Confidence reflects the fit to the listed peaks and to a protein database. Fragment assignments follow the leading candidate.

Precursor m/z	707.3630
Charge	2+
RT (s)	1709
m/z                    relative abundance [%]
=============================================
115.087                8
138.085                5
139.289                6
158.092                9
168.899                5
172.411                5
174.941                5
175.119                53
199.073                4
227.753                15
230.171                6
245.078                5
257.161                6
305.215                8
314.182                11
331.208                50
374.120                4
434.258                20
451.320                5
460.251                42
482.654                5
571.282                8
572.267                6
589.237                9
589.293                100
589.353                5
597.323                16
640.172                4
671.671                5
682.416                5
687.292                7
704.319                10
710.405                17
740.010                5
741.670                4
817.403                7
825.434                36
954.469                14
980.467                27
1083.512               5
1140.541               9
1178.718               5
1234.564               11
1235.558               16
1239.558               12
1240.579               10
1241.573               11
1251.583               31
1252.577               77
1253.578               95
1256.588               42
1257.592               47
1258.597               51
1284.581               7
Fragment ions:
175.119  y(1)+ +R
331.208  y(3)+ +GV
460.251  y(4)+ +E
589.293  y(5)+ +E
704.319  y(6)+ +D
817.403  y(7)+ +I
980.467  y(8)+ +Y
434.258  b(1)+ +(+304.21)-E
597.323  b(2)+ +Y
710.405  b(3)+ +I
825.434  b(4)+ +D
954.469  b(5)+ +E
1083.512  b(6)+ +E
1140.541  b(7)+ +G
158.092  y(1)-NH3+
257.161  y(2)-NH3+
314.182  y(3)-NH3+
571.282  y(5)-H2O+
572.267  y(5)-NH3+
687.292  y(6)-NH3+
682.416  a(3)+
245.078  int. DE
374.120  int. DEE
305.215  tag ion
First choice: (+304.21)-EYIDEEGVR
Assignment confidence: near certain
Alternatives: none in contention
Modifications: a TMTpro tag on the N-terminus
Theoretical neutral mass: 1412.7108 Da
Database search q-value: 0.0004
From protein: Histone deacetylase complex subunit SAP130 (SAP130, Q9H0E3)
Residues: 879-887
Precursor neutral mass: 1412.711 Da
Order not fixed by the main ion series: none

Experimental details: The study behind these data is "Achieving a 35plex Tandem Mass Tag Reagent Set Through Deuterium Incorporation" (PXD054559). The sample was obtained from Homo sapiens. Recorded for this sample: material: cells. The digestion used trypsin. Ion dissociation was performed by HCD.